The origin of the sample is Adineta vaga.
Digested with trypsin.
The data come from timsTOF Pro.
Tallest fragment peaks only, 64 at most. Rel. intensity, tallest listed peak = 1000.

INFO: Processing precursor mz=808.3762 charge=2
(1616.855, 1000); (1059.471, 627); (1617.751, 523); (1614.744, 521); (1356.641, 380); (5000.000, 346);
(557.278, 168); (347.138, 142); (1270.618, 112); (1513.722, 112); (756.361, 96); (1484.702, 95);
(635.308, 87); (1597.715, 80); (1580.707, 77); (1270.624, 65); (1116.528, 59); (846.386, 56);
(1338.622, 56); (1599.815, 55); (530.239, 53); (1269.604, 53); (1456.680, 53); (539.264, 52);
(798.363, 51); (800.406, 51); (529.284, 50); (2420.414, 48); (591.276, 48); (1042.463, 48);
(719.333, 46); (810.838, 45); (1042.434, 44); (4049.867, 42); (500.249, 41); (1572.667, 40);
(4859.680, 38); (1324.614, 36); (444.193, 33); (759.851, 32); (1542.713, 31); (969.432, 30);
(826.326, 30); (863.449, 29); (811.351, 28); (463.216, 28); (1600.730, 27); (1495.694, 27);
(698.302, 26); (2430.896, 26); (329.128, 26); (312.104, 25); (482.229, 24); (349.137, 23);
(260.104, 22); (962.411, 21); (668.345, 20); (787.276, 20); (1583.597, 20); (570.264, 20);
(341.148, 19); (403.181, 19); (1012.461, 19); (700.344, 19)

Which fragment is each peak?
m/z 463.216: y(4)
m/z 591.276: y(5) +Q
m/z 719.333: y(6) +Q
m/z 962.411: y(8) +DQ
m/z 1059.471: y(9) +P
m/z 530.239: y(9)(2+)
m/z 1269.604: y(11) +PI
m/z 635.308: y(11)(2+)
m/z 1356.641: y(12) +S
m/z 1484.702: y(13) +Q
m/z 260.104: b(2) +MQ
m/z 347.138: b(3) +S
m/z 444.193: b(4) +P
m/z 557.278: b(5) +I
m/z 1042.434: y(9)-17
m/z 1338.622: y(12)-18
m/z 329.128: b(3)-18
m/z 539.264: b(5)-18
m/z 529.284: a(5)
m/z 341.148: internal PDQ

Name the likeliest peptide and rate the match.
1. MQSPIPDQQQNDSK	high

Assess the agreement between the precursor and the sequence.
The calculated m/z comes out at 808.3727, for an error of +4.4 ppm.

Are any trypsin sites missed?
Missed sites: 0.